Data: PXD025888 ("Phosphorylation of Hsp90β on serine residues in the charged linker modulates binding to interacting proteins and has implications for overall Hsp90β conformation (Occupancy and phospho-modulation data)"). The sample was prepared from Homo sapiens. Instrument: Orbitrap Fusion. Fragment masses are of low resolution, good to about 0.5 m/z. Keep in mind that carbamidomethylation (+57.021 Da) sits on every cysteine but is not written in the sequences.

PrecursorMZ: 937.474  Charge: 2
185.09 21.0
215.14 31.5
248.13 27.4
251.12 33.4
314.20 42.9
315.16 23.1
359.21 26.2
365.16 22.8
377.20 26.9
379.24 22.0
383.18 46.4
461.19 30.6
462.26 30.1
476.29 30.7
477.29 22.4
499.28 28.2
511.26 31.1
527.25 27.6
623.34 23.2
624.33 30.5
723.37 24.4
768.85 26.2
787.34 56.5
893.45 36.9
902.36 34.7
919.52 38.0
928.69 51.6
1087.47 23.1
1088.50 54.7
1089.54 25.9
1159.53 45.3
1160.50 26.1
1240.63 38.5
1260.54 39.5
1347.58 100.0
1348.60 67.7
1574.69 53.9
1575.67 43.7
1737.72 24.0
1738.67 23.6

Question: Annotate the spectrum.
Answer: 185.09 y_1+; 365.16 y_3-H2O+; 383.18 y_3+; 499.28 a_5+; 511.26 y_4+; 527.25 b_5+; 623.34 y_5-NH3+; 787.34 y_6+; 902.36 y_7+; 928.69 parent-H2O++; 1087.47 b_11+; 1088.50 y_9+; 1089.54 y_9+ iso1; 1159.53 y_10+; 1160.50 y_10+ iso1; 1260.54 y_11+; 1347.58 y_12+; 1348.60 y_12+ iso1; 1574.69 y_15+; 1575.67 y_15+ iso1; 1737.72 y_16+; 1738.67 y_16+ iso1

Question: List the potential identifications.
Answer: K(+8.01)YGGISTASVDFEQPTR(+10.01)
Certainty: almost certain
Alternative assignments: none

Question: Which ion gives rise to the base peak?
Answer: The ion observed at m/z 1347.58 is y_12+. It represents the last 12 residues (STASVDFEQPTR), charge 1+.

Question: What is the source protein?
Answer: RNA-binding protein 10 (RBM10, P98175), residues 837 to 853.